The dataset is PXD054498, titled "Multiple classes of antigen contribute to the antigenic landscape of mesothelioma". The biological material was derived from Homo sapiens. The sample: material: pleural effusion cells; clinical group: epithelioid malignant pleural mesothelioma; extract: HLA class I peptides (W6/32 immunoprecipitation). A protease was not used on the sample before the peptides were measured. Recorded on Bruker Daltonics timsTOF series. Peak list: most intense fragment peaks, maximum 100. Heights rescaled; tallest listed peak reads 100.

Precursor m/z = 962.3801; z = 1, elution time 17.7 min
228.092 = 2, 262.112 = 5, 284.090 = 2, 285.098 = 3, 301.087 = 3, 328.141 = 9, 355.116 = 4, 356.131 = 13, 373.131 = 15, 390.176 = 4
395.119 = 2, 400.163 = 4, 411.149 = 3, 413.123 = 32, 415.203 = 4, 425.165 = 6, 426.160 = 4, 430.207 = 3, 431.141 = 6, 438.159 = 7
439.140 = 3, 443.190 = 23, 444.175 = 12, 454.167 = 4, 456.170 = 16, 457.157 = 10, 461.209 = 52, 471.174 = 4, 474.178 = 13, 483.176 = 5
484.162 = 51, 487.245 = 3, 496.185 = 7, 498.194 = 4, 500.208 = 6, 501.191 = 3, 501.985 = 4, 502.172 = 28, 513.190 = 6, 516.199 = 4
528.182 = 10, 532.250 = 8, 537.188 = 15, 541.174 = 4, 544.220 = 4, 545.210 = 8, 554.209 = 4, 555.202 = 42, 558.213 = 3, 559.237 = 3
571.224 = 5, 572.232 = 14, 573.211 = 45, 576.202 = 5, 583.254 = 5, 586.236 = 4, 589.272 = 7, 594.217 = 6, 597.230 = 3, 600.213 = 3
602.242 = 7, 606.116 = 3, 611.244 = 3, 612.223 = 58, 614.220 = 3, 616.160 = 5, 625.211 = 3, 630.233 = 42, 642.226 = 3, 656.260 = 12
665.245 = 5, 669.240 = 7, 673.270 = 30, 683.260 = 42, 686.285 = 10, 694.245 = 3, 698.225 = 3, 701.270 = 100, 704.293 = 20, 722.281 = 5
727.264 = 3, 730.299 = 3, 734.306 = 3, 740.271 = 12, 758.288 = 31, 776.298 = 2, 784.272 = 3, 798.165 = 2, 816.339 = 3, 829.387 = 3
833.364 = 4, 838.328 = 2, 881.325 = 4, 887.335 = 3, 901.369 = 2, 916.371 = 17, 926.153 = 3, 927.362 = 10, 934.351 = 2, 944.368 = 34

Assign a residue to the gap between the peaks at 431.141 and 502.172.
The observed gap, 71.031, agrees with the residue mass of alanine (A), 71.037.

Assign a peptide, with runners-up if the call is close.
EEDGAAGAGW, very strong, 99%

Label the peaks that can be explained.
262.112 -> y2+ +GW, 390.176 -> y4+ +GA, 461.209 -> y5+ +A, 532.250 -> y6+ +A, 589.272 -> y7+ +G, 704.293 -> y8+ +D, 431.141 -> b4+, 502.172 -> b5+ +A, 573.211 -> b6+ +A, 630.233 -> b7+ +G, 701.270 -> b8+ +A, 758.288 -> b9+ +G, 686.285 -> y8-H2O+, 484.162 -> b5-H2O+, 555.202 -> b6-H2O+, 612.223 -> b7-H2O+, 683.260 -> b8-H2O+, 740.271 -> b9-H2O+, 474.178 -> a5+, 545.210 -> a6+, 602.242 -> a7+, 673.270 -> a8+, 730.299 -> a9+, 944.368 -> parent-H2O+, 373.131 -> EDGA internal

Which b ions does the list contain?
b4, b5, b6, b7, b8 and b9.

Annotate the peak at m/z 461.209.
The peak at m/z 461.209 is assigned to y5+, which represents the last 5 residues (AGAGW), charge 1+.